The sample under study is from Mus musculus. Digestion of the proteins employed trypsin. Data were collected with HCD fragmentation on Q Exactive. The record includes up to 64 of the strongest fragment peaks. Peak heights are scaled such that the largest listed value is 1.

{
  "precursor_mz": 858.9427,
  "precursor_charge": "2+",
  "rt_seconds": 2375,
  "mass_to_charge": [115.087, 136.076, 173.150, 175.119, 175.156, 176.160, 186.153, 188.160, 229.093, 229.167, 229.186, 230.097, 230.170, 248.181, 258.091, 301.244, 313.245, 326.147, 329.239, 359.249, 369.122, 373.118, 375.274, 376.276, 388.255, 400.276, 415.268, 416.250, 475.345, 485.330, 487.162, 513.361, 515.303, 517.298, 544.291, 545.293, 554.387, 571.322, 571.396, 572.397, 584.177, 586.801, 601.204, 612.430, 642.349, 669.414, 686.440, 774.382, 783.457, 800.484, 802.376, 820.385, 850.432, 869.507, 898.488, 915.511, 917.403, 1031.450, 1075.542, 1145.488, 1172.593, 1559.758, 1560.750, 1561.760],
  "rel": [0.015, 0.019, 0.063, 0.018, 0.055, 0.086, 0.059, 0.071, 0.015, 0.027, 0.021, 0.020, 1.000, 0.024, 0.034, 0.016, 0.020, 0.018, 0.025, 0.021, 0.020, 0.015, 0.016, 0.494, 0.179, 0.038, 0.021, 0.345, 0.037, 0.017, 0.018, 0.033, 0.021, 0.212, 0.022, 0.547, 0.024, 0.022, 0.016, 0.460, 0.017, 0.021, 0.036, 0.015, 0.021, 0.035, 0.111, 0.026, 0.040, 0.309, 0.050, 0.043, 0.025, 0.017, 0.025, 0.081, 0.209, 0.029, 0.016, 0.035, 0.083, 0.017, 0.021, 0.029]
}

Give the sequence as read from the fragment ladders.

A neutral mass of 1715.871 Da follows from the precursor at m/z 858.9427 with charge 2+.

y series | from C-terminus | start H2O + H+ (19.018):
y1 376.276: +357.258 = K(+229.16)
y2 475.345: +99.069 = V
y3 572.397: +97.052 = P
y4 686.440: +114.043 = N
y5 800.484: +114.044 = N
y6 915.511: +115.027 = possibly D
y7 1075.542: +160.031 = C(+57.02)
y8 1172.593: +97.051 = P
Final y -> MH+: 544.29 = perhaps E + W, after taking off the terminal +229.16 (order unknown)

b ladder (N-terminus first), start = proton (1.007):
b1 416.250: +415.243 = W with the terminal +229.16
b2 545.293: +129.043 = E
b3 642.349: +97.056 = P
b4 802.376: +160.027 = C(+57.02)
b5 917.403: +115.027 = possibly D
b6 1031.450: +114.047 = N
b7 1145.488: +114.038 = N
From the last b ion up to MH+ less water: 553.38 = a stretch that the mass alone does not identify

Reading, N- to C-terminus: (tmt)-WEPC(cam)[115.027]NNPVK(tmt) (unresolved stretches are given as masses).

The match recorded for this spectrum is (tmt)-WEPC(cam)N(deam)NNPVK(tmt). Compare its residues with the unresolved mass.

115.027: N(deam), 115.027 by calculation
Whole peptide: calculated 1715.871 Da, measured 1715.871.

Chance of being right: 99%
Ions assigned: cleaved tag (230.17); b2 (545.29); y1 (376.28); y3 (572.40); b1 (416.25); y5 (800.48); a2 (517.30); b5 (917.40); a1 (388.26); y4 (686.44); y8 (1172.59); y6 (915.51); b4 (802.38); y5-17 (783.46); y2 (475.35); PC(cam)N(deam)NN internal (601.20); y4-17 (669.41); b7 (1145.49); PC(cam) internal (258.09); b6 (1031.45); a4 (774.38); y6-17 (898.49); p-17^2 (850.43); y3-18 (554.39); b3 (642.35); y1-17 (359.25); y8^2 (586.80); PC(cam)-28 internal (230.10); PC(cam)N(deam)N internal (487.16); NNP internal (326.15); y7 (1075.54); PC(cam)N(deam) internal (373.12); NN internal (229.09)